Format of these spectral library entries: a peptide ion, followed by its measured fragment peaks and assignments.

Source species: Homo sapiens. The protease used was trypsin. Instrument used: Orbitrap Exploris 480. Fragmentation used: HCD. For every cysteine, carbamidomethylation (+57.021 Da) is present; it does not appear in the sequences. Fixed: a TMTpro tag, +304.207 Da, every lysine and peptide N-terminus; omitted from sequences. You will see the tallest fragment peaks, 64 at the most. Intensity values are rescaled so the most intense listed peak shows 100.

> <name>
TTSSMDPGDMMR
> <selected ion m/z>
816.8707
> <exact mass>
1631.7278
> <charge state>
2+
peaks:
- 112.050 (2)
- 112.087 (2) = imm. R-NH3
- 136.062 (3)
- 152.057 (3)
- 158.092 (2) = y1-NH3
- 173.149 (1)
- 175.119 (15) = y1
- 230.170 (5)
- 235.093 (1) = internal-MM-CO
- 263.088 (1) = internal-MM
- 270.108 (9) = internal-DPG
- 289.133 (3) = y2-NH3
- 305.214 (3) = cleaved tag
- 306.159 (1) = y2
- 325.151 (2)
- 373.154 (2)
- 378.268 (1) = a1
- 401.149 (5) = internal-MDPG
- 406.262 (4) = b1
- 420.174 (1) = y3-NH3
- 437.200 (24) = y3
- 456.191 (3)
- 477.241 (2)
- 507.310 (2) = b2
- 532.189 (3) = internal-PGDMM
- 535.201 (1) = y4-NH3
- 549.216 (1)
- 552.227 (1) = y4
- 594.341 (2) = b3
- 646.269 (3)
- 681.374 (3) = b4
- 688.290 (2) = y6-H2O
- 689.274 (7) = y6-NH3
- 706.301 (100) = y6
- 812.413 (1) = b5
- 927.441 (14) = b6
- 1196.542 (1) = b9
- 1227.481 (1) = y11
- 1432.667 (1)
- 1460.596 (2)
- 1475.603 (3)
- 1476.605 (4)
- 1477.610 (5)
Estimated confidence: 0.99

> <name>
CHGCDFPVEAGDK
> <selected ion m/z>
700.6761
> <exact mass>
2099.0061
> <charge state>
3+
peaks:
- 110.071 (9) = imm. H
- 120.081 (6) = imm. F
- 169.133 (24) = internal-PV-CO
- 173.092 (1)
- 197.128 (12) = internal-PV
- 218.059 (2) = internal-GC
- 229.118 (2) = internal-VE
- 230.170 (8)
- 232.140 (2)
- 242.077 (3)
- 245.128 (1) = internal-FP
- 276.065 (2) = internal-CD
- 287.658 (14)
- 301.655 (12) = b2 2+
- 305.214 (6) = cleaved tag
- 316.169 (2)
- 326.171 (7) = internal-PVE
- 330.166 (14) = b3 2+
- 333.086 (4) = internal-GCD
- 338.679 (3)
- 364.677 (3)
- 374.236 (1)
- 388.288 (3)
- 396.184 (14)
- 397.208 (2) = internal-PVEA
- 410.181 (13) = b4 2+
- 413.185 (2)
- 422.190 (8)
- 437.250 (3) = a1
- 451.320 (18) = y1
- 458.689 (2) = b5-H2O 2+
- 465.245 (16) = b1
- 467.193 (5)
- 467.695 (100) = b5 2+
- 470.145 (4) = internal-HGCD
- 518.226 (5)
- 526.730 (2)
- 527.232 (30)
- 532.224 (2) = b6-H2O 2+
- 541.229 (22) = b6 2+
- 566.347 (6) = y2
- 574.308 (6) = a2
- 589.218 (1)
- 589.755 (8) = b7 2+
- 602.304 (11) = b2
- 623.368 (21) = y3
- 659.325 (6) = b3
- 694.405 (20) = y4
- 777.256 (2)
- 778.261 (2)
- 779.264 (3)
- 791.359 (1) = a4
- 805.437 (5) = y5-H2O
- 819.355 (2) = b4
- 823.447 (15) = y5
- 922.515 (5) = y6
- 933.381 (1)
- 934.382 (20) = b5
- 1019.569 (7) = y7
- 1053.455 (7) = a6
- 1081.451 (7) = b6
- 1243.611 (1)
- 1244.611 (2)
- 1245.614 (2)
Estimated confidence: 0.99